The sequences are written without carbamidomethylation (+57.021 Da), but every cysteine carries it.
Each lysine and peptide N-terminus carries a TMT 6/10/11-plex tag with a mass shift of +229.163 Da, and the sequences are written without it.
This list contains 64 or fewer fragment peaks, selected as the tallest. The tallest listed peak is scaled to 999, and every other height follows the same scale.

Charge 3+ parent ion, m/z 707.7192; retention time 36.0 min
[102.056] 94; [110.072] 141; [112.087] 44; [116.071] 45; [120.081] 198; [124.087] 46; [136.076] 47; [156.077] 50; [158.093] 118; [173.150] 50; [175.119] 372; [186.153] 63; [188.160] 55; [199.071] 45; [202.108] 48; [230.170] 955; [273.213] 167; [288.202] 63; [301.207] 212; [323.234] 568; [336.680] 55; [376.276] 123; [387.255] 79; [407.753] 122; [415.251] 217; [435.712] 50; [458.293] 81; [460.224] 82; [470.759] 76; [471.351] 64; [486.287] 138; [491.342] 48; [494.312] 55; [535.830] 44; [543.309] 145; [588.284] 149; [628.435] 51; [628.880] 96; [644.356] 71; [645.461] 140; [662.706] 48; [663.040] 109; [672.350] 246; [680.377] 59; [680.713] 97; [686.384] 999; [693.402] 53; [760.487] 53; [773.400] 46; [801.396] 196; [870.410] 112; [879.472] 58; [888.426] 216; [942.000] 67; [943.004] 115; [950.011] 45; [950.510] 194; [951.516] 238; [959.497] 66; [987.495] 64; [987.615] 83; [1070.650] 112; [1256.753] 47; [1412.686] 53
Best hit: ANAGEESVM[Oxidation]NLDKLR (99%)
Mods: oxidation on M9
Molecular formula: C83[13C]8H155N23[15N]2O30S
Error: +2.6 ppm
Share of listed intensity explained: 68%
Bonds covered: 13 of 14
Source protein: Succinate dehydrogenase [ubiquinone] flavoprotein subunit, mitochondrial (Sdha, Q8K2B3)
Location: 486-500
Stretches of unproven order: N10-L11
Labelled peaks: y1 = 175.119 | y2 = 288.202 | y3 = 645.461 | y3++ = 323.234 | y4 = 760.487 | y6 = 987.615 | y6++ = 494.312 | b1 = 301.207 | b2 = 415.251 | b3 = 486.287 | b4 = 543.309 | b5 = 672.350 | b6 = 801.396 | b7 = 888.426 | b8 = 987.495 | y1-NH3 = 158.093 | y3-NH3 = 628.435 | y7-CH4SO = 1070.650 | y9-CH4SO = 1256.753 | b7-H2O = 870.410 | b12-CH4SO = 1412.686 | a1 = 273.213 | a2 = 387.255 | a3 = 458.293 | a5 = 644.356 | a6 = 773.400 | a8 = 959.497 | precursor-CH4SO+++ = 686.384 | imm E = 102.056 | imm R-NH3 = 112.087 | cleaved tag = 230.170

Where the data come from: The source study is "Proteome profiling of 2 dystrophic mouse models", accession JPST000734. This sample is of Mus musculus origin. Experimental condition: strain: C57BL/6 background; material: tibialis anterior muscle; health: mixed: healthy and Duchenne muscular dystrophy models; time: 16 weeks of age; multiplexed genotypes: wild type, mdx, mdx52 (3 mice each); fraction: IEF fraction 61. Enzyme: trypsin. The instrument was Q Exactive, and the fragmentation method was HCD.